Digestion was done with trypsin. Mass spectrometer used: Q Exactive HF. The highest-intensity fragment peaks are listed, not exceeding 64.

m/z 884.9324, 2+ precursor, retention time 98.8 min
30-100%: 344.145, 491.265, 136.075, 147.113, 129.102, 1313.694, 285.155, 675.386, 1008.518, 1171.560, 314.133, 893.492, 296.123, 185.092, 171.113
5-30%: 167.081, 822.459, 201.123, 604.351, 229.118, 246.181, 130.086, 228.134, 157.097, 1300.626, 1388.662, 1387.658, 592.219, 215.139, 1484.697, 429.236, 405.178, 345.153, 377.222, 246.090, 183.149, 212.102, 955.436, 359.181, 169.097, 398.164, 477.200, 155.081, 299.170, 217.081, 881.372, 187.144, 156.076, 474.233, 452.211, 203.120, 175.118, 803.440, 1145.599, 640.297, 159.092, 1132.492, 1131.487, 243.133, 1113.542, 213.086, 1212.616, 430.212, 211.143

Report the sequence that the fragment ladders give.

The precursor ion (m/z 884.9324, charge 2+) has a neutral mass of 1767.850 Da.

y series, read from the C-terminus, starting from water plus a proton (19.018):
y1 147.113: +128.095 = K
y2 246.181: +99.068 = V
y3 377.222: +131.041 = M
y4 491.265: +114.043 = N
y5 604.351: +113.086 = L/I
y6 675.386: +71.035 = A
y7 822.459: +147.073 = F
y8 893.492: +71.033 = A
y9 1008.518: +115.026 = D
y11 1300.626: +292.108 = a gap that could be E + Y
y12 1387.658: +87.032 = S
y13 1484.697: +97.039 = P
Last y -> MH+ (whole peptide): 284.16 = a gap that could be Q + R

The b ladder begins at 1.007 (a proton) and is read from the N-terminus:
b2 171.113: +170.106 = a gap that could be A + V, or G + L/I
b3 285.155: +114.042 = N

Together the steps give [gap 170.106]NPS[gap 292.108]DAFALNMVK, with each open stretch written as its mass. Each L may be isoleucine.

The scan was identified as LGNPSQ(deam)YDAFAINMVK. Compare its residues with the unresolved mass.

- LG: calculated 170.106, observed 170.106
- Q(deam)Y: calculated 292.106, observed 292.108
Total: 1767.850 Da calculated, 1767.850 Da from the precursor.

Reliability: 98%
Fragment matches: 129.102 = y1-H2O | 130.086 = y1-NH3 | 136.075 = immonium Y | 147.113 = y1 | 171.113 = b2 | 246.181 = y2 | 285.155 = b3 | 296.123 = internal PSQ(deam)-H2O | 299.170 = internal AIN | 314.133 = internal PSQ(deam) | 377.222 = y3 | 405.178 = internal DAFA | 430.212 = internal AINM | 452.211 = b5-NH3 | 474.233 = y4-NH3 | 477.200 = internal PSQ(deam)Y | 491.265 = y4 | 604.351 = y5 | 675.386 = y6 | 822.459 = y7 | 893.492 = y8 | 1008.518 = y9 | 1300.626 = y11 | 1387.658 = y12 | 1388.662 = y12 13C | 1484.697 = y13